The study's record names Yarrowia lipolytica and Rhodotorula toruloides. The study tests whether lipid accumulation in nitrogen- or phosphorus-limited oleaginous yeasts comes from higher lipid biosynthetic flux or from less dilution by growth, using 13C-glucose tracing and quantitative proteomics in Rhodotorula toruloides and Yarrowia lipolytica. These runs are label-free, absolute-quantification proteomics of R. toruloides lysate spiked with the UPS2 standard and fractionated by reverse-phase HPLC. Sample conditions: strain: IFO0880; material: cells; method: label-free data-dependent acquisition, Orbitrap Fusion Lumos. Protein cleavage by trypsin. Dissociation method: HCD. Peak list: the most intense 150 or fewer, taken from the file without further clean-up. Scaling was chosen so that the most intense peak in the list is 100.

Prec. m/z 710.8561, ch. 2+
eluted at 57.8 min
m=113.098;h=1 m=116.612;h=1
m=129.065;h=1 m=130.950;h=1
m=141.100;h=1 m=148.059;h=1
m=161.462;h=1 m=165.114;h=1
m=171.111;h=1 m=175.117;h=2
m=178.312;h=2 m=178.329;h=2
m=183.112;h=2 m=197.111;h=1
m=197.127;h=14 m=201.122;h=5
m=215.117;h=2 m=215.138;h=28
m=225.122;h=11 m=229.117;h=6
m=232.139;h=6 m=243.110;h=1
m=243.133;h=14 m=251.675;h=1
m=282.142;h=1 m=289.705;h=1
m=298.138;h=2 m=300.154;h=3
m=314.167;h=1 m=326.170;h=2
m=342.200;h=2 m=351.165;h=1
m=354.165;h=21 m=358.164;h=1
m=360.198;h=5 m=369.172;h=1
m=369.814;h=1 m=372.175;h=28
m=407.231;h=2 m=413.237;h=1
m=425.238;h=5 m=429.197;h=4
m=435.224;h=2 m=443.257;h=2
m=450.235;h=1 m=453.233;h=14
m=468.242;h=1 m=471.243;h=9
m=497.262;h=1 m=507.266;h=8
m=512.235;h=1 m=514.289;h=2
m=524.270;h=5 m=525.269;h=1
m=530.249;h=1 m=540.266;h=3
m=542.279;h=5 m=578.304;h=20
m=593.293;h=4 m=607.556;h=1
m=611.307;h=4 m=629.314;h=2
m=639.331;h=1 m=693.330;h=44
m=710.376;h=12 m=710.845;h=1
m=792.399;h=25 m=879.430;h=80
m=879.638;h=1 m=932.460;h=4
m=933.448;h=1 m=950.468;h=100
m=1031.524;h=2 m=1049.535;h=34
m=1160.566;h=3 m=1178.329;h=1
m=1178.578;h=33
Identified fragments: 175.117 -> y1 +R, 232.139 -> y2 +G, 360.198 -> y3 +Q, 507.266 -> y4 +F, 578.304 -> y5 +A, 693.330 -> y6 +D, 792.399 -> y7 +V, 879.430 -> y8 +S, 950.468 -> y9 +A, 1049.535 -> y10 +V, 1178.578 -> y11 +E, 243.133 -> b2 +EI, 372.175 -> b3 +E, 471.243 -> b4 +V, 542.279 -> b5 +A, 629.314 -> b6 +S, 932.460 -> y9-H2O, 933.448 -> y9-NH3, 1031.524 -> y10-H2O, 1160.566 -> y11-H2O, 225.122 -> b2-H2O, 354.165 -> b3-H2O, 453.233 -> b4-H2O, 524.270 -> b5-H2O, 611.307 -> b6-H2O, 215.138 -> a2, 514.289 -> a5, 171.111 -> internal VA, 201.122 -> internal EV-CO, 229.117 -> internal EV, 282.142 -> internal EVA-H2O, 300.154 -> internal EVA, 342.200 -> internal IEV, 413.237 -> internal IEVA, 525.269 -> b5-H2O isotope
Best match: EIEVASVDAFQGR
Est. probability: 0.99
Mods: none
Molecular formula: C61H97N17O22
Monoisotopic mass: 1419.6994 Da
Mass error: -1.2 ppm
Intensity explained: 86%
Bond coverage: 11 of 12
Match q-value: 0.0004
Order not fixed by the main ion series: E1-I2